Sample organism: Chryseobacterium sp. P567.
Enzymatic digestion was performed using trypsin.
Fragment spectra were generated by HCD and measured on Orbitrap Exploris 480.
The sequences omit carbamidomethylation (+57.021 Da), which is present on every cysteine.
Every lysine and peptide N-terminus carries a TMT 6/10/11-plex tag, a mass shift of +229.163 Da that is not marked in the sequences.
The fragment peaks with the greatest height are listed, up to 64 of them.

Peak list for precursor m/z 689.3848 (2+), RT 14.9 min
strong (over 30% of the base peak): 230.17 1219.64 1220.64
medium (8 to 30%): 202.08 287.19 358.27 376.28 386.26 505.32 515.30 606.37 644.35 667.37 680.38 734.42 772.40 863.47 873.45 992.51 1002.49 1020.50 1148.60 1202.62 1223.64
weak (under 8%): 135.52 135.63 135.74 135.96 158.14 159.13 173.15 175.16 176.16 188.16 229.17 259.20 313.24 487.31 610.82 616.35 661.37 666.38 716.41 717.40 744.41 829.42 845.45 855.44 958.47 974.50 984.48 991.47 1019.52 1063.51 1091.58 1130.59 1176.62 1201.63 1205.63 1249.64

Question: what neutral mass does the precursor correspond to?
Result 1376.755 Da; calc: (m/z − 1.00728) × 2.

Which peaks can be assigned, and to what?
376.28 [y(1)+] | 505.32 [y(2)+] | 606.37 [y(3)+] | 734.42 [y(4)+] | 863.47 [y(5)+] | 992.51 [y(6)+] | 1091.58 [y(7)+] | 287.19 [b(1)+] | 386.26 [b(2)+] | 515.30 [b(3)+] | 644.35 [b(4)+] | 772.40 [b(5)+] | 873.45 [b(6)+] | 1002.49 [b(7)+] | 716.41 [y(4)-H2O+] | 717.40 [y(4)-NH3+] | 845.45 [y(5)-H2O+] | 974.50 [y(6)-H2O+] | 855.44 [b(6)-H2O+] | 984.48 [b(7)-H2O+] | 259.20 [a(1)+] | 358.27 [a(2)+] | 487.31 [a(3)+] | 616.35 [a(4)+] | 744.41 [a(5)+] | 680.38 [precursor-H2O++] | 230.17 [intact tag]

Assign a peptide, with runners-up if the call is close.
GVEEQTEK, secure

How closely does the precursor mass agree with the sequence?
We calculate m/z 689.3849, so the error is -0.2 ppm.